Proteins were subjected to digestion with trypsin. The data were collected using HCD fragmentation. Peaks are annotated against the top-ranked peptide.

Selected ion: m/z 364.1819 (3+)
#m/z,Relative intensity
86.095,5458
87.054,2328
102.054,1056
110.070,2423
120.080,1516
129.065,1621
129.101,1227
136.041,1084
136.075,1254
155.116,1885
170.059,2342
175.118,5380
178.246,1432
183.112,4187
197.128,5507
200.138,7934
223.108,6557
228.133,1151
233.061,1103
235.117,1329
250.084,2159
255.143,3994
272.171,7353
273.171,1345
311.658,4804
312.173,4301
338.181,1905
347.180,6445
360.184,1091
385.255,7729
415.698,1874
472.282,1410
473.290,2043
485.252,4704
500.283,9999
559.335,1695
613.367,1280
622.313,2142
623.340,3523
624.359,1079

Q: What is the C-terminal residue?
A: It is arginine (R).

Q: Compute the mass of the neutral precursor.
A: The value is 1089.524 Da, the product of (m/z − 1.00728) and 3.

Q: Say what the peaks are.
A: y1 +R (175.118), y2 +Y (338.181), y3 +F (485.252), y4 +H (622.313), y4^2+ (311.658), y5^2+ +P (360.184), y6-18^2+ (415.698), a1 (102.054), immonium L/I (86.095), immonium H (110.070), immonium F (120.080), immonium Y (136.075)

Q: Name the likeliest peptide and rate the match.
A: EIEPHFYR, 99%

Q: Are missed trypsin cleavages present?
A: It has none.

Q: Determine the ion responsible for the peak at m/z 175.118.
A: The peak at m/z 175.118 belongs to y1, i.e. the last residue (R), charge 1+.

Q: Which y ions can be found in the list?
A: y1, y2, y3, y4 and y5.